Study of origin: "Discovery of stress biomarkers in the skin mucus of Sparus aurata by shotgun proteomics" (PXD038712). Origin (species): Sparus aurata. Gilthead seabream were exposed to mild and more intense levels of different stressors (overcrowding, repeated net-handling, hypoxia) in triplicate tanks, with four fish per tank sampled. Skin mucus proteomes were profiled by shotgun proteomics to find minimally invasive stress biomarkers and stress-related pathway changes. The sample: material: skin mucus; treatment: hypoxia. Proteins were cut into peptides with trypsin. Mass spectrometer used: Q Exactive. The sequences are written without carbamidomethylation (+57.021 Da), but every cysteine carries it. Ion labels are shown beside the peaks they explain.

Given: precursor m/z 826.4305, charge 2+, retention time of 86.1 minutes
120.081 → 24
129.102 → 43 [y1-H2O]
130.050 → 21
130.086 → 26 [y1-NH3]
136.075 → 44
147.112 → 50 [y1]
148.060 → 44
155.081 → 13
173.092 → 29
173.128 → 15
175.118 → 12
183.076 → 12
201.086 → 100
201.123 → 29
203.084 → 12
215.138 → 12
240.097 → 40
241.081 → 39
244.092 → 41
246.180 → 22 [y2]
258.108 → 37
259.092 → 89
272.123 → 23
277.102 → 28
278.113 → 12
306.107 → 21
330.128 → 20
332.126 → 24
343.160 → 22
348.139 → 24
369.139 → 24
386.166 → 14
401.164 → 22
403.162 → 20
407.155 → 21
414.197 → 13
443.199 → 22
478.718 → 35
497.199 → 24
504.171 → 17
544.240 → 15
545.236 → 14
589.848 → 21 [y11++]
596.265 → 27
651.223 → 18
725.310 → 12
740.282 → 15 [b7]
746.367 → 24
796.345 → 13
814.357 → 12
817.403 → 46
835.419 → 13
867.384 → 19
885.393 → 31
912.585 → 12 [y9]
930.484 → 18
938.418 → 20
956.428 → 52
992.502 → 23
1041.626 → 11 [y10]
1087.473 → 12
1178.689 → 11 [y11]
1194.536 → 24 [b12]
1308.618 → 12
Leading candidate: SDDGVHEINAVGLVVK - 0.90
Formula: C71H118N20O25
Precursor error: -6.8 ppm
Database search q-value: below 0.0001
Source protein: Septin-type G domain-containing protein (A0A671WIY5)
Species: Sparus aurata
Neutral mass: 1650.846 Da